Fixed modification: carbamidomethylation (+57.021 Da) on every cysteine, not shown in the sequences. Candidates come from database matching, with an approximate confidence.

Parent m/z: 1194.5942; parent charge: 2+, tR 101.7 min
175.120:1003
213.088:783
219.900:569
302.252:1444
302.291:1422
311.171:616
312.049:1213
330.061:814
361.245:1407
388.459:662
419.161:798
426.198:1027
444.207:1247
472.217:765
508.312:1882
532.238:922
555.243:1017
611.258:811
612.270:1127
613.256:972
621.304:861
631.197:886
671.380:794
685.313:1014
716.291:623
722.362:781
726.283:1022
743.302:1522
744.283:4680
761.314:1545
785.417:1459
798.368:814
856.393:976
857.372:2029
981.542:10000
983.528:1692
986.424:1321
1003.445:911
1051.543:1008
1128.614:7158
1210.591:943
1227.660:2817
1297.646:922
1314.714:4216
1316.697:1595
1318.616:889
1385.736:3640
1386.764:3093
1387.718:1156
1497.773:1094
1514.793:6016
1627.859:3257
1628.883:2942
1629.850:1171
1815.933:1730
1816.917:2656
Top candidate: LDNTEGMIEASVFPVNYFTLK [0.99]
Chemical formula: C109H166N24O34S | Calculated mass: 2387.1719 Da | Mass error: +0.8 ppm | Bond coverage: 13 of 20 | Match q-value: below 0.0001 | Protein match: Uncharacterized protein (Esi_0035_0078, D7FYU6) | Protein positions: 88-108 | Taxon: Ectocarpus siliculosus | Measured neutral mass: 2387.174 Da | Residues whose order the peaks leave open: L1-T4, G6-M7, P14-V15, T19-K21
Interpreted peaks:
311.171: int PVN
361.245: y3
419.161: int TEGM
426.198: b4-18
444.207: b4
508.312: y4
555.243: b5-18
612.270: b6-18
613.256: b6-17
621.304: int PVNYF
671.380: y5
743.302: b7-18
744.283: b7-17
761.314: b7
785.417: y6
856.393: b8-18
857.372: b8-17
981.542: y8
986.424: b9-17
1003.445: b9
1128.614: y9
1227.660: y10
1314.714: y11
1385.736: y12
1497.773: y13-17
1514.793: y13
1627.859: y14
1815.933: y16

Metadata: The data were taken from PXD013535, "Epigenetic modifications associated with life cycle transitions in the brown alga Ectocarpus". Species: Ectocarpus siliculosus. The study surveys histone post-translational modifications in the brown alga Ectocarpus by mass spectrometry of gel-purified histones. It combines this census with ChIP-seq and RNA-seq of sporophyte and gametophyte generations to relate histone marks to generation-biased gene expression. The deposited runs are identification runs. Digestion was done with trypsin. The spectra come from Q Exactive HF-X, and fragmentation was by HCD.